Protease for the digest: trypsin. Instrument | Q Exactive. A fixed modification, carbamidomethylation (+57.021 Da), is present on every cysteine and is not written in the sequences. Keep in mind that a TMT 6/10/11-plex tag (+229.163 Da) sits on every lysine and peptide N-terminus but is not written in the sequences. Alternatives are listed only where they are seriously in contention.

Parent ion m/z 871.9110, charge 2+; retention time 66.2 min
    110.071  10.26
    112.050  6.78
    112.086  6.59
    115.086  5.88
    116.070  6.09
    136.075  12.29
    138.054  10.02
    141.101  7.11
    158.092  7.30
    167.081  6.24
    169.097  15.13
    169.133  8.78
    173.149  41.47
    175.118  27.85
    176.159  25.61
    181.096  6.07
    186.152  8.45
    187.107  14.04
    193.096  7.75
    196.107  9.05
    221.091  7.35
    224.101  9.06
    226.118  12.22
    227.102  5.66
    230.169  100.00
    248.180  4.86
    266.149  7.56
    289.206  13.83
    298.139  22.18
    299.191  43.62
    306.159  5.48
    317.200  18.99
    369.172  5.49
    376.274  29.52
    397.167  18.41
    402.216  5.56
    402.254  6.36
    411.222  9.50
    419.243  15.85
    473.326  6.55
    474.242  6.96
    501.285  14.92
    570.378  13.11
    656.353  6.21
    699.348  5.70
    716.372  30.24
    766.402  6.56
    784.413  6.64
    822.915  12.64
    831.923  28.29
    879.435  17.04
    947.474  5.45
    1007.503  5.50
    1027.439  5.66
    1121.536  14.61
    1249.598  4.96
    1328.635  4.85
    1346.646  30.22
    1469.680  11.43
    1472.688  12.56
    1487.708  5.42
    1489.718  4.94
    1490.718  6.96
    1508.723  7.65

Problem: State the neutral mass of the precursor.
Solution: From (m/z − 1.00728) × 2 we get 1741.807 Da.

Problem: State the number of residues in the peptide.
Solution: 12 residues in total.

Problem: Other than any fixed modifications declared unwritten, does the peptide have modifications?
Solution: Yes (phosphorylation on S1).

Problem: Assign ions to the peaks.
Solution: 175.12: y1+ +R; 306.16: y2+ +M; 419.24: y3+ +L; 716.37: y6+ +PAE; 879.44: y7+ +Y; 1121.54: y9+ +NQ; 1249.60: y10+ +Q; 1346.65: y11+ +P; 397.17: b1+ +S(ph); 1027.44: b6+; 158.09: y1-NH3+; 402.22: y3-NH3+; 699.35: y6-NH3+; 1328.64: y11-H2O+; 766.40: b5-H3PO4+; 369.17: a1+; 822.92: parent-H3PO4++; 298.14: PAE internal; 411.22: PAEL internal; 112.09: Imm-R-NH3; 136.08: Imm-Y; 230.17: whole tag

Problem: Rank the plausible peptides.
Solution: S(ph)PQNQYPAELMR (prob. 0.99)

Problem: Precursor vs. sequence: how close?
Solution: The expected m/z is 871.9104, making the error +0.7 ppm.

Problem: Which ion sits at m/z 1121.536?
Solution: The signal at m/z 1121.536 corresponds to y9+, namely the last 9 residues (NQYPAELMR), charge 1+.